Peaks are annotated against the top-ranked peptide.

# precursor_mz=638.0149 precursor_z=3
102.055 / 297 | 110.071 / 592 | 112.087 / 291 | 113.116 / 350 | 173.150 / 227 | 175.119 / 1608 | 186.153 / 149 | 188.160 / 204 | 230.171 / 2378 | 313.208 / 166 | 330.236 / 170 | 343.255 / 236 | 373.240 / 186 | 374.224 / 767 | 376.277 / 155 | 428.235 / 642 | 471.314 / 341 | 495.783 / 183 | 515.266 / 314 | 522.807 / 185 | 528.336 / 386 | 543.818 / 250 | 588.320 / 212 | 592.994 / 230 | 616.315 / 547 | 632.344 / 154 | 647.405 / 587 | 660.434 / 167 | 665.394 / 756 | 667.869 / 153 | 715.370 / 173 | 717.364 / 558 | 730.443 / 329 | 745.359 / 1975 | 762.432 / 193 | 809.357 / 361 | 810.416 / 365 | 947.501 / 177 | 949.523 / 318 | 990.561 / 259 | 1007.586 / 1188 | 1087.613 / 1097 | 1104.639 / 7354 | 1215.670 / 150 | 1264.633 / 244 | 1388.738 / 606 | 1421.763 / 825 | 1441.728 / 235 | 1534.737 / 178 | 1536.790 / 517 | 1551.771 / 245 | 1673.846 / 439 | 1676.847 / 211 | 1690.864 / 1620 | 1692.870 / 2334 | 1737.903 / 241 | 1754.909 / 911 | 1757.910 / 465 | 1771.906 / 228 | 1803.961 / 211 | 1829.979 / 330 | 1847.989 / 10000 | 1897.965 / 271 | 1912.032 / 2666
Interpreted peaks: 175.119 is y1, 647.405 is y3, 762.432 is y4, 1441.728 is y10, 343.255 is b1, 471.314 is b2, 528.336 is b3, 665.394 is b4, 1551.771 is y11-H2O, 632.344 is precursor-NH3^3, 1912.032 is precursor, 102.055 is immonium E, 110.071 is immonium H, 112.087 is immonium R-NH3, 230.171 is cleaved tag
Shortlist:
* [TMT6plex]-LQGHLENEDK[TMT6plex]DR - strong
Mods: a TMT 6/10/11-plex tag on the N-terminus and a TMT 6/10/11-plex tag on K10
Precursor mass error: +0.7 ppm
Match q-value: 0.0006
Source protein: Biotin--protein ligase (HLCS, P50747)
Species: Homo sapiens
Measured neutral mass: 1911.023 Da

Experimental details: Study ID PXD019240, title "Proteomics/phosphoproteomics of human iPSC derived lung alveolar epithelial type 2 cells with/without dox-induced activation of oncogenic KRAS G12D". Sample: Homo sapiens. Experimental condition: strain: iPSC line with NKX2-1 GFP and SFTPC tdTomato reporters; material: iPSC-derived alveolar epithelial type 2 cells; genotype: doxycycline-inducible KRAS G12D in AAVS1; extract: whole proteome; tmt mix: doxycycline vs vehicle. Proteolysis was carried out with trypsin. MS used: Q Exactive HF-X. Fragment peaks have been charge-reduced to 1+ wherever their charge could be determined.